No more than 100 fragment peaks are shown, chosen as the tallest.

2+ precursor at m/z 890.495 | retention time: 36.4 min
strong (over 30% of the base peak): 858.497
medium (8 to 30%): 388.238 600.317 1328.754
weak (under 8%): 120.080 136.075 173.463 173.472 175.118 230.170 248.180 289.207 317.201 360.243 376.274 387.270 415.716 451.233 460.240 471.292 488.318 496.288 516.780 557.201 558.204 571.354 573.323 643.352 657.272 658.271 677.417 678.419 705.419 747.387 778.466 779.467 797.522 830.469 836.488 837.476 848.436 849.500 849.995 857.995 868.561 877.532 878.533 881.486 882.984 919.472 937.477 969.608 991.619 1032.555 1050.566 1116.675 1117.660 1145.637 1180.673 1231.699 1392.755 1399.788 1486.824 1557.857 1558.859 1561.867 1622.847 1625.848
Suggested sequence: (+229.16)-SAPDFTALIM(+15.99)TLVR 99%
PTMs: a TMT 6/10/11-plex tag on the N-terminus and oxidation on M10
Molecular formula: C77[13C]4H135N18[15N]O23S
Protein match: Uncharacterized protein (CTHT_0017570, G0S2K7)
Protein positions: 141-154
Ions assigned: 120.080 (Imm-F); 175.118 (y1); 230.170 (intact tag); 289.207 (a1); 317.201 (b1); 360.243 (a2); 387.270 (y3); 388.238 (b2); 471.292 (y4-NH3); 488.318 (y4); 571.354 (y5-CH4SO); 600.317 (b4); 747.387 (b5); 797.522 (y7-CH4SO); 848.436 (b6); 858.497 (parent-CH4SO++); 868.561 (y8-CH4SO); 881.486 (parent-H2O++); 919.472 (b7); 969.608 (y9-CH4SO); 1032.555 (b8); 1116.675 (y10-CH4SO); 1145.637 (b9); 1180.673 (y10); 1231.699 (y11-CH4SO); 1328.754 (y12-CH4SO); 1392.755 (y12); 1399.788 (y13-CH4SO)

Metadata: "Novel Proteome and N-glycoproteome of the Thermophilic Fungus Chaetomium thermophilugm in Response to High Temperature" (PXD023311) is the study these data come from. Material from Thermochaetoides thermophila was analysed. Recorded for this sample: strain: CGMCC 3.17990; material: mycelium; medium: CCM medium; time: 3 days growth; temperature: 30, 50 and 55 °C mixed in one TMT set; fraction: 15. The protein sample was treated with trypsin for digestion. Tandem mass spectra were obtained on Q Exactive Plus by means of HCD fragmentation.